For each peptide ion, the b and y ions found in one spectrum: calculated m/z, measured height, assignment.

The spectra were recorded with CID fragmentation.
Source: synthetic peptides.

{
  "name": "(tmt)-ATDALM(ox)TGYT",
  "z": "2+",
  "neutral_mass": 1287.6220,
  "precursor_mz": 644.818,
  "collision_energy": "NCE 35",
  "m_z": [283.13,441.20,588.32,701.40,848.44,949.49,1006.51],
  "rel": [12,24,29,24,47,24,100],
  "ion": ["y2","y4","b4","b5","b6","b7","b8"]
}

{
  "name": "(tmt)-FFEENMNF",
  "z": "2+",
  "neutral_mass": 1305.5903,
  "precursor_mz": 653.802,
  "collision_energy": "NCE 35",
  "m_z": [280.13,377.24,411.17,524.31,525.21,782.39,783.30,896.44,1027.48,1141.52],
  "rel": [38,16,10,28,20,40,26,100,86,14],
  "ion": ["y2","b1","y3","b2","y4","b4","y6","b5","b6","b7"]
}

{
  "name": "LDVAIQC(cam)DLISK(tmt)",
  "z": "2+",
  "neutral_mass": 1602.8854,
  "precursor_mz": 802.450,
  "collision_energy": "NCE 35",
  "m_z": [328.19,376.28,399.22,463.31,482.77,512.31,546.80,576.39,603.34,638.86,640.37,688.39,689.48,745.91,804.50,915.42,964.53,1028.51,1092.59,1141.59,1205.68,1228.62,1276.71,1375.78],
  "rel": [4,39,17,100,1,18,5,42,9,8,13,18,24,7,2,11,49,28,72,35,15,20,5,5],
  "ion": ["b3","y1","b4","y2","y6²⁺","b5","y7²⁺","y3","y8²⁺","y9²⁺","b6","y10²⁺","y4","y11²⁺","y5","b8","y6","b9","y7","b10","y8","b11","y9","y10"]
}

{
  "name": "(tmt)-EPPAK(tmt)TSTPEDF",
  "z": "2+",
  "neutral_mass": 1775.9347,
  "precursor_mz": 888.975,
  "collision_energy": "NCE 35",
  "m_z": [359.21,456.27,507.21,541.83,585.35,608.26,624.36,635.87,661.35,709.87,748.92,796.34,806.44,981.61,1082.66,1153.59,1169.69,1224.63,1270.74,1321.68,1418.74],
  "rel": [20,2,7,2,6,1,2,19,2,46,13,2,100,2,1,2,2,1,6,2,28],
  "ion": ["b1","b2","y4","b6²⁺","b7²⁺","y5","b4","b8²⁺","y10²⁺","y11²⁺","b10²⁺","y7","b11²⁺","b5","b6","y8","b7","y9","b8","y10","y11"]
}